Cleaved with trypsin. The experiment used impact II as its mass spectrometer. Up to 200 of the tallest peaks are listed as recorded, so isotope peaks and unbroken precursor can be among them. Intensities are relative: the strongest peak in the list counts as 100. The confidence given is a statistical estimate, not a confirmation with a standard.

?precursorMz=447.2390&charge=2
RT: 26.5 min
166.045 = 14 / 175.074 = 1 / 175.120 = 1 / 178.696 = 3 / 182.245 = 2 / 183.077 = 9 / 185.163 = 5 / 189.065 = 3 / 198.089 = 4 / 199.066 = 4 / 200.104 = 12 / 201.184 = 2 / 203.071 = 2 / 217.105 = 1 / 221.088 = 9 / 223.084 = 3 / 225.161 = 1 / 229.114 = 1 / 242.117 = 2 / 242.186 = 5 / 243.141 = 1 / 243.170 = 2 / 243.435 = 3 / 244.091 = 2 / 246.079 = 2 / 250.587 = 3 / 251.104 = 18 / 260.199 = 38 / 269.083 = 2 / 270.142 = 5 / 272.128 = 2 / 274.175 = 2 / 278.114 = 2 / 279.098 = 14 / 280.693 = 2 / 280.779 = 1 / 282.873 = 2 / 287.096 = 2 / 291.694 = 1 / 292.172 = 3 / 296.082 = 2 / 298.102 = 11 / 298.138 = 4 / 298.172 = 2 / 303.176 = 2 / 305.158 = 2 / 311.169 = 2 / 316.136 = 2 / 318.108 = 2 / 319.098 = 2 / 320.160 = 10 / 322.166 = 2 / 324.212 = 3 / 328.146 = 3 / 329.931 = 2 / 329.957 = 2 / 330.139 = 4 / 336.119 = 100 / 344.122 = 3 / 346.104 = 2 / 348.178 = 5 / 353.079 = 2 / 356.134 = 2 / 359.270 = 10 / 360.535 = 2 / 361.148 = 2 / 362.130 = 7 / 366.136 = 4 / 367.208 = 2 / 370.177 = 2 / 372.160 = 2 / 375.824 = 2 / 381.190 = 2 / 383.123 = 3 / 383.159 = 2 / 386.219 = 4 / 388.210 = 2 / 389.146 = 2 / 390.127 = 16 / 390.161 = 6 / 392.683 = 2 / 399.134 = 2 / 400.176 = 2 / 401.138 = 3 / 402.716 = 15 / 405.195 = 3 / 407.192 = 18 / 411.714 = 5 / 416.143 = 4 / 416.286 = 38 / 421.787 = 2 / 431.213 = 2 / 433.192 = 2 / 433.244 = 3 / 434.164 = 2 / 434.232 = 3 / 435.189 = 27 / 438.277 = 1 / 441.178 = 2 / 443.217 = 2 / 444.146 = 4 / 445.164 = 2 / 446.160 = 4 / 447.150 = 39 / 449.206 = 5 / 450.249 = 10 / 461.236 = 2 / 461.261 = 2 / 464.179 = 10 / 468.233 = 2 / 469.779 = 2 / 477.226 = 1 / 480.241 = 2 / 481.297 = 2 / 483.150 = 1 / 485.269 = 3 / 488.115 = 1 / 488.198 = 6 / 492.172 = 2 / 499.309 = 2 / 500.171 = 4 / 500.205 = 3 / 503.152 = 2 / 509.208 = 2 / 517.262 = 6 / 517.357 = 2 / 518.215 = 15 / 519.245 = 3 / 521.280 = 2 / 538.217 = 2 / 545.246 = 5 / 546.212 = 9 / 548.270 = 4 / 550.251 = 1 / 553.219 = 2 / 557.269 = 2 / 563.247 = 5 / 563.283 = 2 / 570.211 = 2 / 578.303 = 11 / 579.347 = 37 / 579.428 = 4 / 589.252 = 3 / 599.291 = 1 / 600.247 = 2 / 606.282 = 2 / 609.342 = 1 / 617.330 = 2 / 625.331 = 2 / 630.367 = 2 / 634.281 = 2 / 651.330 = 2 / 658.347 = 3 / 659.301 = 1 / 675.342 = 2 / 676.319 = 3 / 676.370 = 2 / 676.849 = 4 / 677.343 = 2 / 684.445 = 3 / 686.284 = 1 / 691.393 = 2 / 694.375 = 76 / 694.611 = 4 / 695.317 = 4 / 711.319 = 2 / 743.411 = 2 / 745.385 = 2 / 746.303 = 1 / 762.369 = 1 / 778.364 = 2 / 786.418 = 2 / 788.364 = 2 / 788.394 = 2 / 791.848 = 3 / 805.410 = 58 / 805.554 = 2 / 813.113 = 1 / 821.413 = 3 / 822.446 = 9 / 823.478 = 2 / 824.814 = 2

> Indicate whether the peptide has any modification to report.
No.

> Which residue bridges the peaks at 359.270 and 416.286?
The interval measures 57.016 and matches glycine (G), residue mass 57.021.

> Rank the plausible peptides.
{"AQDYGVLK": 0.99}

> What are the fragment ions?
y2 (260.199), y3 (359.270), y4 (416.286), y5 (579.347), y6 (694.375), y7 (822.446), y7^2 (411.714), b2 (200.104), b6 (634.281), y2-18 (242.186), y2-17 (243.170), y6-18 (676.370), y7-17 (805.410), y7-18^2 (402.716), b2-17 (183.077), b3-17 (298.102), internal YGV (320.160), internal DYG (336.119), internal YGVL (433.244), internal DYGV (435.189), internal QDYG (464.179)